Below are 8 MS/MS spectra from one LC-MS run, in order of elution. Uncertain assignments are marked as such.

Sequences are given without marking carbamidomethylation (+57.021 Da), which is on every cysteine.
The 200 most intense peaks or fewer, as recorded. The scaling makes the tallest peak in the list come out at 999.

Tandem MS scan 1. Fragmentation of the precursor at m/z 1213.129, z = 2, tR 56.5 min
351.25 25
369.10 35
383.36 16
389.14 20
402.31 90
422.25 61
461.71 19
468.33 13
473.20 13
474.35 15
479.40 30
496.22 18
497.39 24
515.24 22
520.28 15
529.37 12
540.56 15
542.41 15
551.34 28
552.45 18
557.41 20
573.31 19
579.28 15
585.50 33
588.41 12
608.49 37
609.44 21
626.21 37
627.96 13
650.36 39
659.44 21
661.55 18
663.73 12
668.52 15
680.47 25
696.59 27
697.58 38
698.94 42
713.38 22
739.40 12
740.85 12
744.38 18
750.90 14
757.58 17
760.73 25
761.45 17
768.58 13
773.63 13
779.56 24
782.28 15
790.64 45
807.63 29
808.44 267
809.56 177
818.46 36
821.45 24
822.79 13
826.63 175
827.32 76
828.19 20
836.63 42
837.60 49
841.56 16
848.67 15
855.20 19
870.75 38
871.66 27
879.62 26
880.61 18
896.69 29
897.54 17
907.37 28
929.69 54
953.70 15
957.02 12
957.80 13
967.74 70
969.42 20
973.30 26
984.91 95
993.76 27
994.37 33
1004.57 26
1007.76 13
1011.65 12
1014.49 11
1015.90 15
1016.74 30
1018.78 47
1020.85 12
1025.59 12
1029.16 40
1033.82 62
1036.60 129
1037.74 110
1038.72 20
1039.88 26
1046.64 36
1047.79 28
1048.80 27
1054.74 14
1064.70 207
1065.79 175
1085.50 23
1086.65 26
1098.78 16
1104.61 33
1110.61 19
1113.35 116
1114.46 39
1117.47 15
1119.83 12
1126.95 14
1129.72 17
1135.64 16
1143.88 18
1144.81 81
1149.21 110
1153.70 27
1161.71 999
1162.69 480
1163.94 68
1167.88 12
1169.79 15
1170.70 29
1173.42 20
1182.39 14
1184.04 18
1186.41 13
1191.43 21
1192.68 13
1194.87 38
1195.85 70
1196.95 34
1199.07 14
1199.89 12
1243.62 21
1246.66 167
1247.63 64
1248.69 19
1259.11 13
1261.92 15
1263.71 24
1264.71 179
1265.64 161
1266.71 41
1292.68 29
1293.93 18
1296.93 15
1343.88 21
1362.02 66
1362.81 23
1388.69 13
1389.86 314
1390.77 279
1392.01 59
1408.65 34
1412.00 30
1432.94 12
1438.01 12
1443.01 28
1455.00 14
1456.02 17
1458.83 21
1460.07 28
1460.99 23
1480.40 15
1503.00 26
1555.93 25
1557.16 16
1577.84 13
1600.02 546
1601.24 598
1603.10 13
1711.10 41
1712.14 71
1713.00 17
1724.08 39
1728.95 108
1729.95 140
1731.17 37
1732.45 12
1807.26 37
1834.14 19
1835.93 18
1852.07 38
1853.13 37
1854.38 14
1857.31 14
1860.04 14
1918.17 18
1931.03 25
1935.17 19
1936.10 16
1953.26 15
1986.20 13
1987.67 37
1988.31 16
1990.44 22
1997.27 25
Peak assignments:
* 402.31 = y4
* 967.74 = y10
* 1064.70 = y11 +P
* 1161.71 = y12 +P
* 1292.68 = y13 +M
* 1389.86 = y14 +P
* 1503.00 = y15 +L
* 1600.02 = y16 +P
* 1728.95 = y17 +E
* 1029.16 = y20++ +AEK
* 1113.35 = y22++ +PA
* 697.58 = b7
* 826.63 = b8 +E
* 1036.60 = b10 +PL
* 1264.71 = b12 +PM
* 1458.83 = b14 +PP
* 1555.93 = b15 +P
* 1724.08 = b17 +PA
* 1852.07 = b18 +Q
* 1046.64 = y11-H2O
* 351.25 = b4-H2O
* 422.25 = b5-H2O
* 551.34 = b6-H2O
* 680.47 = b7-NH3
* 808.44 = b8-H2O
* 1246.66 = b12-H2O
* 809.56 = b8-H2O 13C
* 1047.79 = y11-H2O 13C
* 1065.79 = y11 13C
* 1162.69 = y12 13C
* 1265.64 = b12 13C
* 1390.77 = y14 13C
* 1729.95 = y17 13C
* 1853.13 = b18 13C
Interpretation: EAPAAEKEPLPMPPPPAQTAPASK
How sure: 0.99
Modified residues: none
Chemical formula: C108H173N27O34S

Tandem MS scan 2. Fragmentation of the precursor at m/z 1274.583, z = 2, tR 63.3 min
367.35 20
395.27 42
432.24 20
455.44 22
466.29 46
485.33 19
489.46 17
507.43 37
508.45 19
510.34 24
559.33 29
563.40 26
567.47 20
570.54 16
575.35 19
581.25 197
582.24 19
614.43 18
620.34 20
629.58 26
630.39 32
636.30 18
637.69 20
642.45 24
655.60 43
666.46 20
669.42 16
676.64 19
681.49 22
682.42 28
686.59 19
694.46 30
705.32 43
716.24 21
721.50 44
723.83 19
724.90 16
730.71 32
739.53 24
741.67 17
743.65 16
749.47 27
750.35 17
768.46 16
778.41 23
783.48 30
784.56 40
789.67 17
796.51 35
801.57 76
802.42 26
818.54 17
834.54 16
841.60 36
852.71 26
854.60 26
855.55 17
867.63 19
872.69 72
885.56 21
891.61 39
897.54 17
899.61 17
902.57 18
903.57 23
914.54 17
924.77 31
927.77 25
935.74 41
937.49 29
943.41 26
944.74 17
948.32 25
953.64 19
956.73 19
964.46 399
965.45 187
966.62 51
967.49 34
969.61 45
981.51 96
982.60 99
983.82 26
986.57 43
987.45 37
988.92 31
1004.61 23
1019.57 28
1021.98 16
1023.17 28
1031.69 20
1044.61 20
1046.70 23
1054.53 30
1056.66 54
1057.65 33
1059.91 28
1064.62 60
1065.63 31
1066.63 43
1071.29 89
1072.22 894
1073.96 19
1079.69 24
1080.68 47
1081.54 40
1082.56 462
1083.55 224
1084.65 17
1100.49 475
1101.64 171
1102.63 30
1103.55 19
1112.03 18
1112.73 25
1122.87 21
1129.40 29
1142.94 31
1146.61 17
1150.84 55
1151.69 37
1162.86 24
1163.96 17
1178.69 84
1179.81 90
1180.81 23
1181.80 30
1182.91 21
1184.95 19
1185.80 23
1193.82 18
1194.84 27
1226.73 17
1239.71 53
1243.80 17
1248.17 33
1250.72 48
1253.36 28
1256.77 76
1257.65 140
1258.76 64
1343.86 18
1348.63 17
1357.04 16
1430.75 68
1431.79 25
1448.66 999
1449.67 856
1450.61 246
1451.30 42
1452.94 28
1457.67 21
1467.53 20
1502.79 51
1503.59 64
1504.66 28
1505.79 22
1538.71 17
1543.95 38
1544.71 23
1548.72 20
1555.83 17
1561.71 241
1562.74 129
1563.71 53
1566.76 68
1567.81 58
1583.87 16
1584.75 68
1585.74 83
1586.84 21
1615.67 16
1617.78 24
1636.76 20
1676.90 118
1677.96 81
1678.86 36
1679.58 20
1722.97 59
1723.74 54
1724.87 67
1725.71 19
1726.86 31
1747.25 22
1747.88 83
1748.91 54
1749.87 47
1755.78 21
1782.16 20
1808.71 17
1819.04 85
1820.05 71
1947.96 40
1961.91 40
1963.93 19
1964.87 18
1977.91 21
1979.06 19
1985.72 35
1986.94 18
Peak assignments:
* 507.43 = y5
* 796.51 = y7 +CE
* 964.46 = y9 +PA
* 1079.69 = y10 +D
* 1448.66 = y14
* 1561.71 = y15 +I
* 1676.90 = y16 +D
* 1747.88 = y17 +A
* 1819.04 = y18 +A
* 1947.96 = y19 +E
* 1071.29 = y21++ +PP
* 1100.49 = b11
* 1584.75 = b16
* 432.24 = y4-H2O
* 778.41 = y7-H2O
* 783.48 = b8-H2O
* 969.61 = b10-H2O
* 1082.56 = b11-H2O
* 1179.81 = b12-H2O
* 1250.72 = b13-H2O
* 1566.76 = b16-H2O
* 965.45 = y9 13C
* 1083.55 = b11-H2O 13C
* 1101.64 = b11 13C
* 1180.81 = b12-H2O 13C
* 1449.67 = y14 13C
* 1562.74 = y15 13C
* 1585.74 = b16 13C
* 1677.96 = y16 13C
* 1748.91 = y17 13C
* 1820.05 = y18 13C
Interpretation: FTGTPPEAADIPASNDPACEGMATK
How sure: 0.90
Modified residues: only the fixed ones
Chemical formula: C107H166N28O40S2

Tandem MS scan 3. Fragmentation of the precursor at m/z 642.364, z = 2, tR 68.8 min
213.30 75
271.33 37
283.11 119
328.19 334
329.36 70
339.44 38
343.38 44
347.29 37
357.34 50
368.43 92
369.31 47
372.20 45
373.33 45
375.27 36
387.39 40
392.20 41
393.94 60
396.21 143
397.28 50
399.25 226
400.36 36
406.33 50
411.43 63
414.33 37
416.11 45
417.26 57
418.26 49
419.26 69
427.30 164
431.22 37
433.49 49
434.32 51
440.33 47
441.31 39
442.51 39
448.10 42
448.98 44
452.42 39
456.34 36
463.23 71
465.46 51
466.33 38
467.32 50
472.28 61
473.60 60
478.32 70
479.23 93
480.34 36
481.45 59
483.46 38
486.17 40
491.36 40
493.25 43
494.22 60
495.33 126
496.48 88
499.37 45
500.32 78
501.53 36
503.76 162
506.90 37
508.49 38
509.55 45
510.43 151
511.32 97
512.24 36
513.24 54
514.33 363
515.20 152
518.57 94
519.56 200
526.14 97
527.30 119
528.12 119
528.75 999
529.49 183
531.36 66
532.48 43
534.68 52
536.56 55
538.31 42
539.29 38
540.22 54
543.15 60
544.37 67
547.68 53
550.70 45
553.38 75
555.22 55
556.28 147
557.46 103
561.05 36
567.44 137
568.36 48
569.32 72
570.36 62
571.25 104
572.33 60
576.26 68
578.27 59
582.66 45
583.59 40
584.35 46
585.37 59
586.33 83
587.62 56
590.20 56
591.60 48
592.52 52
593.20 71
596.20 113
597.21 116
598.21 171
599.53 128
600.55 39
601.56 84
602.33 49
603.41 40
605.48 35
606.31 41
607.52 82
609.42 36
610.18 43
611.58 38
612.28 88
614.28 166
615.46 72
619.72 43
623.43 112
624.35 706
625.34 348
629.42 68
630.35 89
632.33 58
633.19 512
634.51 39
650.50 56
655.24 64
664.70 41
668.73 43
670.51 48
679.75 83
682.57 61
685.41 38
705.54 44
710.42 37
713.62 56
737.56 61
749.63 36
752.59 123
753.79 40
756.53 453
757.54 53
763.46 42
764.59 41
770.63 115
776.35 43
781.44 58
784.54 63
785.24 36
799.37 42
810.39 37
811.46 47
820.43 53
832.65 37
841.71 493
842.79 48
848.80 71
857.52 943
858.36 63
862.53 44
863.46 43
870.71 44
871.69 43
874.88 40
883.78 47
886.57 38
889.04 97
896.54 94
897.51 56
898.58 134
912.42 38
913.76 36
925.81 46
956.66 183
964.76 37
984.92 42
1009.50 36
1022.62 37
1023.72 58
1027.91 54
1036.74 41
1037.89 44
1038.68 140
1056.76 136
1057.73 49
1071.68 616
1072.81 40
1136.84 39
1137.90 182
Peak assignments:
* 544.37 = y5
* 756.53 = y7 +DP
* 857.52 = y8 +T
* 956.66 = y9 +V
* 1071.68 = y10 +D
* 213.30 = b2 +VL
* 328.19 = b3 +D
* 427.30 = b4 +V
* 811.46 = b8
* 1038.68 = b10 +NI
* 1137.90 = b11 +V
* 510.43 = b5-H2O
* 399.25 = a4
* 633.19 = precursor-H2O++
* 757.54 = y7 13C
* 858.36 = y8 13C
* 1072.81 = y10 13C
Interpretation: VLDVTDPANIVK
How sure: 0.99
Modified residues: none
Chemical formula: C57H98N14O19

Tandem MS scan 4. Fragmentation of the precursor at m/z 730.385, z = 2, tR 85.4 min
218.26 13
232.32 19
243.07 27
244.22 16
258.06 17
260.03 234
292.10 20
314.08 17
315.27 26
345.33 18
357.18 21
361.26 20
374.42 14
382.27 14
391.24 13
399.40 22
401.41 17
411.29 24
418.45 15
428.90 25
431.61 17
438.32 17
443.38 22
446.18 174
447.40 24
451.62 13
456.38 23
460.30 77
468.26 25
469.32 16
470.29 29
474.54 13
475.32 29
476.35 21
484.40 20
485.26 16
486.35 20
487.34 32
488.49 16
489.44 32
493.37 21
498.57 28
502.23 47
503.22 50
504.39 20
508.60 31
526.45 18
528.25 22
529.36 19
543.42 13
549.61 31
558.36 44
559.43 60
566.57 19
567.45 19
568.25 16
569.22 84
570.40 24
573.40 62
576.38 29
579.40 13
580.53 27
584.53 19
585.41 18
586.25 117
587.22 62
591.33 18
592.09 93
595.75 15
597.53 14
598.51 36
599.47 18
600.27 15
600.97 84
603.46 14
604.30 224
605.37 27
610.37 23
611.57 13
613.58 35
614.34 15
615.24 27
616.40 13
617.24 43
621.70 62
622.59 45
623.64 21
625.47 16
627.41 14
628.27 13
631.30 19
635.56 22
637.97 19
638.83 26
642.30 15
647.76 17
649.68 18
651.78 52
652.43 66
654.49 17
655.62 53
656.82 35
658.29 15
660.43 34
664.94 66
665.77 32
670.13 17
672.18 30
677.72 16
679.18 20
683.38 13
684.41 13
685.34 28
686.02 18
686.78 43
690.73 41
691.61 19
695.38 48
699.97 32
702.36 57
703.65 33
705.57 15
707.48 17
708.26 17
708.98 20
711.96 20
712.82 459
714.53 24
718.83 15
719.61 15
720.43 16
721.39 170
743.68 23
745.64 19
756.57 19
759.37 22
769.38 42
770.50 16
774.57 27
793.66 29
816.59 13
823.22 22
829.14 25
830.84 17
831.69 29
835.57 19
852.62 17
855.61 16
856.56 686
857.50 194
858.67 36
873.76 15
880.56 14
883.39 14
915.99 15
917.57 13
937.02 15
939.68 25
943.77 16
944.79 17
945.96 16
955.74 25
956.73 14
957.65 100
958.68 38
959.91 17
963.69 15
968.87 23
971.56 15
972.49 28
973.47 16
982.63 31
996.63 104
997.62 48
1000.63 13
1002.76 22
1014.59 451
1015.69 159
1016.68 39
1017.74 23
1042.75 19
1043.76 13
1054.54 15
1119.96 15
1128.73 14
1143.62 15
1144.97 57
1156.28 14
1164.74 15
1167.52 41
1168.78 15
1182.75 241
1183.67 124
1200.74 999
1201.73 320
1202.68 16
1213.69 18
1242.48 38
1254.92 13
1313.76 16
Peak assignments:
* 460.30 = y4
* 559.43 = y5 +V
* 856.56 = y8 +PSL
* 957.65 = y9 +T
* 1014.59 = y10 +G
* 1200.74 = y11 +W
* 600.97 = y11++
* 260.03 = b2 +MQ
* 446.18 = b3 +W
* 503.22 = b4 +G
* 604.30 = b5 +T
* 939.68 = y9-H2O
* 996.63 = y10-H2O
* 1182.75 = y11-H2O
* 592.09 = y11-H2O++
* 243.07 = b2-NH3
* 586.25 = b5-H2O
* 475.32 = a4
* 576.38 = a5
* 721.39 = precursor-H2O++
* 504.39 = b4 13C
* 605.37 = b5 13C
* 857.50 = y8 13C
* 958.68 = y9 13C
* 1015.69 = y10 13C
* 1201.73 = y11 13C
Interpretation: MQWGTPSLVELAK
How sure: 0.99
Modified residues: none
Chemical formula: C66H106N16O19S

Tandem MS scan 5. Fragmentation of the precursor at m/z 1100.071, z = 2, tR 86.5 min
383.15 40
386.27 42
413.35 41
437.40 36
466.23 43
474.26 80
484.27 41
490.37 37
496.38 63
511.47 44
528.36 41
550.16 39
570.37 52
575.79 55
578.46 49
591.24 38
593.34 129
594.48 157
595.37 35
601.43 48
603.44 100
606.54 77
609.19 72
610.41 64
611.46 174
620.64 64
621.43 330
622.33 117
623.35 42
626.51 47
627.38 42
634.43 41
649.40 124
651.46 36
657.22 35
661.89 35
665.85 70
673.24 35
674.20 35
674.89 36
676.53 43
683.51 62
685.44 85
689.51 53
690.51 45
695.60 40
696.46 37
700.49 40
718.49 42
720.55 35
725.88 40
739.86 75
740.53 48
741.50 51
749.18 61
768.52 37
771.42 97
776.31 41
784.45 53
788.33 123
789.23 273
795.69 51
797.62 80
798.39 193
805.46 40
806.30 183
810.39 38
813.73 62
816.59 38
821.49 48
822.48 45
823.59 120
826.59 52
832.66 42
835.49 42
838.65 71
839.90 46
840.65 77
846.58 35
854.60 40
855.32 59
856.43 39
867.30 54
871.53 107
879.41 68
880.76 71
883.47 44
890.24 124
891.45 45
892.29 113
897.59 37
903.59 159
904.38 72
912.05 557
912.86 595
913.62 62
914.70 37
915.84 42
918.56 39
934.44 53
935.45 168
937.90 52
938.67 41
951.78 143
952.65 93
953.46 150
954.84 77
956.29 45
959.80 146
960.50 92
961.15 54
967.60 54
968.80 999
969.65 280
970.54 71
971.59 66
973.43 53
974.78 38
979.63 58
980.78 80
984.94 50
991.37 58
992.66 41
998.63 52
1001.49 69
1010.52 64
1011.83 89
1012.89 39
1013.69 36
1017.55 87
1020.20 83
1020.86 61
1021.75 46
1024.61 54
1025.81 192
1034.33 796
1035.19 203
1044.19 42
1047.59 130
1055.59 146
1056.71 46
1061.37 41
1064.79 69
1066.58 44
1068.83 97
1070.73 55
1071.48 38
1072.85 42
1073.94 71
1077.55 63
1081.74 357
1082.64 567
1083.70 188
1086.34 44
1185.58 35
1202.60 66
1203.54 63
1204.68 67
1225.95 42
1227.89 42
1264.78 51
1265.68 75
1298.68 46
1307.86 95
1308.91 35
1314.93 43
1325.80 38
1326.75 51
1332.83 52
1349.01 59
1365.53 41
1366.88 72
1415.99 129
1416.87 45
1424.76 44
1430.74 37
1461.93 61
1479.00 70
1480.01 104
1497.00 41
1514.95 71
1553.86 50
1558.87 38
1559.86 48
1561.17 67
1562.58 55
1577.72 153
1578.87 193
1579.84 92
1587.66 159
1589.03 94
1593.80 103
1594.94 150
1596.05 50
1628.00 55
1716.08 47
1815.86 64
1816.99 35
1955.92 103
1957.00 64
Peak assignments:
* 1055.59 = y10
* 685.44 = b6
* 784.45 = b7 +V
* 1955.92 = b19
* 1056.71 = y10 13C
Interpretation: IEDDVLVTSDGNEVLTAAIPK
How sure: 0.70

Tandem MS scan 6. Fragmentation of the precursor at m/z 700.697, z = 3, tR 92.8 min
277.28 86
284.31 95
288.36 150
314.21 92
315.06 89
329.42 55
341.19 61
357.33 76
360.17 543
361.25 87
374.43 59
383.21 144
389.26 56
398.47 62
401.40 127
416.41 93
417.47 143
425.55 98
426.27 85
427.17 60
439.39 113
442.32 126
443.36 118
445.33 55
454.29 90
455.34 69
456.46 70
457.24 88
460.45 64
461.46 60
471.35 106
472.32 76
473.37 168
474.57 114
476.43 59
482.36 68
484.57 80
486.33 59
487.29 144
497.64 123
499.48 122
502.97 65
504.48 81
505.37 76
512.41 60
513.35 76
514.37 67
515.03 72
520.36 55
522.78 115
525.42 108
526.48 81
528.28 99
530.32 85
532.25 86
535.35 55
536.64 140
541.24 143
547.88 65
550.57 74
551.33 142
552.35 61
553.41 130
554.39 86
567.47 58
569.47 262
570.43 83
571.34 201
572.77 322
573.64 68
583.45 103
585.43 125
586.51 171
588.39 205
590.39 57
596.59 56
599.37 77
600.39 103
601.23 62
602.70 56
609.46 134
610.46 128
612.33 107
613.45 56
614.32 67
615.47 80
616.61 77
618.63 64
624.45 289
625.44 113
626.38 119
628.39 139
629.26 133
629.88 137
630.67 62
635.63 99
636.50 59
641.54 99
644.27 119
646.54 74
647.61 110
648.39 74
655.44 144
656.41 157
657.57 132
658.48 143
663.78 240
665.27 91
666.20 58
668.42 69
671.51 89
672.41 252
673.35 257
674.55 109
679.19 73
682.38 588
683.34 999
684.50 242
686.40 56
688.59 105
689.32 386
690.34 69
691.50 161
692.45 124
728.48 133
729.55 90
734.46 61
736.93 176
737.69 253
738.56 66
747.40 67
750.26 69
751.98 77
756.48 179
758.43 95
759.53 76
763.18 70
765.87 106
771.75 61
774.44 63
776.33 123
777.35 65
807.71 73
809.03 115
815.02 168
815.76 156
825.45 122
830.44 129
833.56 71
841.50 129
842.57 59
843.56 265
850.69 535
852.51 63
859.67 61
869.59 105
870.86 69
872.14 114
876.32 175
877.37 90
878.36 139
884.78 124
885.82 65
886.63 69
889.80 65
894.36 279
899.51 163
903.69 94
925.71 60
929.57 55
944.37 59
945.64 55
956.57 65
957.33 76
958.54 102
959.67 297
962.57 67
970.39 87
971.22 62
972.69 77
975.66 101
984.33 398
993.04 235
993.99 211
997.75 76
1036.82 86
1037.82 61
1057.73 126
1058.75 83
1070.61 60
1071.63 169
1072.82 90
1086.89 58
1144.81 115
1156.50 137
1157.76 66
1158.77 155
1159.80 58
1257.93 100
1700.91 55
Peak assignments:
* 314.21 = y3 +PTP
* 401.40 = y4 +S
* 571.34 = y6 +VA
* 628.39 = y7 +G
* 843.56 = y9 +NT
* 956.57 = y10 +L
* 756.48 = b7
* 869.59 = b8 +I
* 1144.81 = b10 +QF
* 572.77 = b10++
* 736.93 = b13++ +LNT
* 815.02 = b15++ +GV
* 850.69 = b16++ +A
* 894.36 = b17++ +S
* 993.04 = b19++ +PT
* 454.29 = y5-H2O
* 553.41 = y6-H2O
* 852.51 = b8-NH3
* 984.33 = b19-H2O++
Interpretation: NTAQNQVIQFLNTGVASPTP
How sure: 0.90
Modified residues: none
Chemical formula: C91H146N26O31

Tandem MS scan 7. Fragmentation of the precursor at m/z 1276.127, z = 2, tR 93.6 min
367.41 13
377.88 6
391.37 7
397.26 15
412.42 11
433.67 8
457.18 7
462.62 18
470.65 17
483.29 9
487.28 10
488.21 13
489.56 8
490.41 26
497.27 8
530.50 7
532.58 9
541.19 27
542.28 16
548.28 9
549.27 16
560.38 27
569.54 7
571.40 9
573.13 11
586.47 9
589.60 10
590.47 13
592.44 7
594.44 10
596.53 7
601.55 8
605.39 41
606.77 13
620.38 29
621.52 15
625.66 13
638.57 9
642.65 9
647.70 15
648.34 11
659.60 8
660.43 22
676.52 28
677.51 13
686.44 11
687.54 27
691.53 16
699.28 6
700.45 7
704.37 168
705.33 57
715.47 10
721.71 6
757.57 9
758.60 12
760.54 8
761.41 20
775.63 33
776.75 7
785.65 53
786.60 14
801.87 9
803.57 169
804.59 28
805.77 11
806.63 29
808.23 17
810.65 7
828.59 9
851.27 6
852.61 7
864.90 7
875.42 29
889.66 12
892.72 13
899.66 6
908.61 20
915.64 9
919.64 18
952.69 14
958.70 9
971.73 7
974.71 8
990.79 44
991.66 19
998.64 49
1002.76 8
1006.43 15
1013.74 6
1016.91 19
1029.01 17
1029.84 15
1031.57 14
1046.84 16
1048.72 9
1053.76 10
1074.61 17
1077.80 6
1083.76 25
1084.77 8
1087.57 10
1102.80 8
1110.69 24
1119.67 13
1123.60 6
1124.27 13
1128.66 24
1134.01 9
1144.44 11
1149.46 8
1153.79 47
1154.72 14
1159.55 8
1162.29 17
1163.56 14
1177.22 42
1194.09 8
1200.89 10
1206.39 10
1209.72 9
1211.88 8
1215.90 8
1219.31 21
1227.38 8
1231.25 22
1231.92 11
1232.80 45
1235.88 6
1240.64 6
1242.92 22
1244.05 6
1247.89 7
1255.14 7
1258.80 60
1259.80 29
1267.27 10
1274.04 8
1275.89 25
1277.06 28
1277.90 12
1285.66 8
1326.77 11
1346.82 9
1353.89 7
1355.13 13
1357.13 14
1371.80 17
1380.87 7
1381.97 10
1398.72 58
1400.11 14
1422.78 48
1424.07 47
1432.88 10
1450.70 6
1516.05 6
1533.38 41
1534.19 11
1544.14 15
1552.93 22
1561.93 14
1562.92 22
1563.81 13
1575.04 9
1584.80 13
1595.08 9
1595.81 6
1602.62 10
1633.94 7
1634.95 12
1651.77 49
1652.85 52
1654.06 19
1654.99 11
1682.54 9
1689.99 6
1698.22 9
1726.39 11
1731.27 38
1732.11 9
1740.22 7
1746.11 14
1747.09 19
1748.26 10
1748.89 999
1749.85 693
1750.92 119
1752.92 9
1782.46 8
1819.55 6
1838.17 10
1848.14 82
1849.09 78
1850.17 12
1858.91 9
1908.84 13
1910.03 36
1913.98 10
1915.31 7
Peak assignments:
* 620.38 = y6
* 806.63 = y8 +DA
* 1153.79 = y11 +YAL
* 1422.78 = y14 +GVL
* 1651.77 = y17 +GGD
* 1748.89 = y18 +P
* 1848.14 = y19 +V
* 1177.22 = y24++
* 541.19 = b6
* 704.37 = b7 +Y
* 803.57 = b8 +V
* 1398.72 = b15
* 785.65 = b8-H2O
* 676.52 = a7
* 775.63 = a8
* 621.52 = y6 13C
* 705.33 = b7 13C
* 786.60 = b8-H2O 13C
* 804.59 = b8 13C
* 1154.72 = y11 13C
* 1652.85 = y17 13C
* 1749.85 = y18 13C
* 1849.09 = y19 13C
Interpretation: VVDGVAYVPGGDGVLYALDAASGEEK
How sure: 0.99
Modified residues: none
Chemical formula: C113H175N27O40

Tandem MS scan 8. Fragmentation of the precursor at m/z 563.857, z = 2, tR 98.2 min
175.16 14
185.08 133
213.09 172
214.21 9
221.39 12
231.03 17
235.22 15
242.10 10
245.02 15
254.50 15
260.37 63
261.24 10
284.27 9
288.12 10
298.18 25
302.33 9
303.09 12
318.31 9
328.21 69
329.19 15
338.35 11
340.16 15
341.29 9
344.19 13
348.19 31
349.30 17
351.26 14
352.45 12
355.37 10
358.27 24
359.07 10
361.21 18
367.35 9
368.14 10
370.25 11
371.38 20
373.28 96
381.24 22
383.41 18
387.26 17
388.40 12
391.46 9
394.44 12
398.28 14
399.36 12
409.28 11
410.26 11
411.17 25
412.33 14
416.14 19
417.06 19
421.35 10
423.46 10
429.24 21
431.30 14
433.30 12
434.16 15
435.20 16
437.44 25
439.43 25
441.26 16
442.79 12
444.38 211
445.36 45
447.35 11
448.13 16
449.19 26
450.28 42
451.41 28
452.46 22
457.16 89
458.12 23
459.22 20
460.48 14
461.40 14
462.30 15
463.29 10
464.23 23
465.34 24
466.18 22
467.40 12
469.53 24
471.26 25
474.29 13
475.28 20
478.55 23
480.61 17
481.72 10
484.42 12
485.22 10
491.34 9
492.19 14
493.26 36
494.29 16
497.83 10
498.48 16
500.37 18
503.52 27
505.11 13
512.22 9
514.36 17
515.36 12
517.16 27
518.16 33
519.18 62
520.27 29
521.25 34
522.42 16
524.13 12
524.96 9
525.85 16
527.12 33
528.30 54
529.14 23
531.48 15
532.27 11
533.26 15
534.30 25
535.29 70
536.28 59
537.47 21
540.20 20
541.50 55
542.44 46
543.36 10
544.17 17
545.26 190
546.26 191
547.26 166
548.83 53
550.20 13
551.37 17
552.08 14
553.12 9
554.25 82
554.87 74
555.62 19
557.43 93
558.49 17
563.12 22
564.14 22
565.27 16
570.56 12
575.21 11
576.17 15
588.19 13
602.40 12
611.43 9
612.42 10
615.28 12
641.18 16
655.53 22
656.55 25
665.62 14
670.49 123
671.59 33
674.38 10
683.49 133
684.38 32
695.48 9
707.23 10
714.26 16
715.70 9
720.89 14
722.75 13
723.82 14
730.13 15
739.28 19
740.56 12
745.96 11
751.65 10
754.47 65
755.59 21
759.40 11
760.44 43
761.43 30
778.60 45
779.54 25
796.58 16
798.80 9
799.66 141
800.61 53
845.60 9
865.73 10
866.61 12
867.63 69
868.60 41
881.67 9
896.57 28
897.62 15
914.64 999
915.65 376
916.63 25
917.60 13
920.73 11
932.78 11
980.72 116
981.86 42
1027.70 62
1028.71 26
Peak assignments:
* 260.37 = y2 +LK
* 373.28 = y3 +L
* 444.38 = y4 +A
* 557.43 = y5 +L
* 670.49 = y6 +L
* 799.66 = y7 +E
* 914.64 = y8 +D
* 1027.70 = y9 +L
* 213.09 = b2 +VL
* 328.21 = b3 +D
* 457.16 = b4 +E
* 683.49 = b6 +LL
* 754.47 = b7 +A
* 867.63 = b8 +L
* 980.72 = b9 +L
* 896.57 = y8-H2O
* 185.08 = a2
* 429.24 = a4
* 445.36 = y4 13C
* 458.12 = b4 13C
* 558.49 = y5 13C
* 671.59 = y6 13C
* 684.38 = b6 13C
* 755.59 = b7 13C
* 800.61 = y7 13C
* 868.60 = b8 13C
* 897.62 = y8-H2O 13C
* 915.65 = y8 13C
* 981.86 = b9 13C
* 1028.71 = y9 13C
Interpretation: VLDELLALLK
How sure: 0.99
Modified residues: none
Chemical formula: C53H95N11O15

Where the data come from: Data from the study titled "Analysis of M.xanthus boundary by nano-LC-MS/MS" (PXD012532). Organism(s): Myxococcus xanthus DK 1622. Proteomics of Myxococcus xanthus colony boundaries formed between wild-type DK1622 and the incompatible immunity mutant ΔMXAN_0049 on agar plates. Cells from the boundary zone are compared with cells from non-boundary interaction zones (DK1622 against DK1622 and ΔMXAN_0049 against ΔMXAN_0049), with three biological replicates each. Digested with trypsin. Spectra were acquired by CID fragmentation; the instrument was LTQ Orbitrap Velos. The fragment scans are low resolution (about ±0.5 m/z).